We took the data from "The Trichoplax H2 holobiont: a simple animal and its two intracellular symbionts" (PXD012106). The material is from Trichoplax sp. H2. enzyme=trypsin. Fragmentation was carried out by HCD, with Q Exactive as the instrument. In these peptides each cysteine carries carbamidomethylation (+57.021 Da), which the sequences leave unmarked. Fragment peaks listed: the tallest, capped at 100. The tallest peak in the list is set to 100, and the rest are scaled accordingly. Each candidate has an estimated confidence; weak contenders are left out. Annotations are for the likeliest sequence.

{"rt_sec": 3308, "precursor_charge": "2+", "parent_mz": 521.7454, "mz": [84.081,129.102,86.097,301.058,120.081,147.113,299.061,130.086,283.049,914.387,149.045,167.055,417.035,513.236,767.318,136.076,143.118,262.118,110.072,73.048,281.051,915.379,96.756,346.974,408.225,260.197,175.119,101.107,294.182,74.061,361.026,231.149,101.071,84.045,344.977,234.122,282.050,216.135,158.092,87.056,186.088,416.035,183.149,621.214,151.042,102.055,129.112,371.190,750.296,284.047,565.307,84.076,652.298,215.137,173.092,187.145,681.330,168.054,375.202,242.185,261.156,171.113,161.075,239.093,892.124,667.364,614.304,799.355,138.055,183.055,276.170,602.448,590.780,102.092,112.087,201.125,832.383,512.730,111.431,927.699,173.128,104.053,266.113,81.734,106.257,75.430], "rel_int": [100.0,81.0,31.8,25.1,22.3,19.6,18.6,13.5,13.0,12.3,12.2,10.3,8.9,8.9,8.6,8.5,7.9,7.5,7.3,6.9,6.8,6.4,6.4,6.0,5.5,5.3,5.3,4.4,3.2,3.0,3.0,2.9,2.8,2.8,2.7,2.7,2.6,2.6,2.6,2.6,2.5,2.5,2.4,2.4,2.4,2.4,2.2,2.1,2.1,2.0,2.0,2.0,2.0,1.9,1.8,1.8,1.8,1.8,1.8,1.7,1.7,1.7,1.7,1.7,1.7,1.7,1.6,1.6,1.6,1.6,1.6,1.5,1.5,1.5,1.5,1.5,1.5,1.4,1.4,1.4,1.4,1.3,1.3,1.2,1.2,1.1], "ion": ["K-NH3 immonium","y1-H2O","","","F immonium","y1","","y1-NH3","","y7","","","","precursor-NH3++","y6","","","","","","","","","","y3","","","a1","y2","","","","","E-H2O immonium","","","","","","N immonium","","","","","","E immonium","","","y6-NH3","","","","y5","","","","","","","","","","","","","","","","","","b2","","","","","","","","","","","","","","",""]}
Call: KFDDENFK (prob. 99%)
Modified residues: none
Elemental formula: C47H67N11O16
Theoretical neutral mass: 1041.4767 Da
Cleavages seen: 6 of 7
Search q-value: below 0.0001
Measured neutral mass: 1041.476 Da
Order taken from the database: D4-E5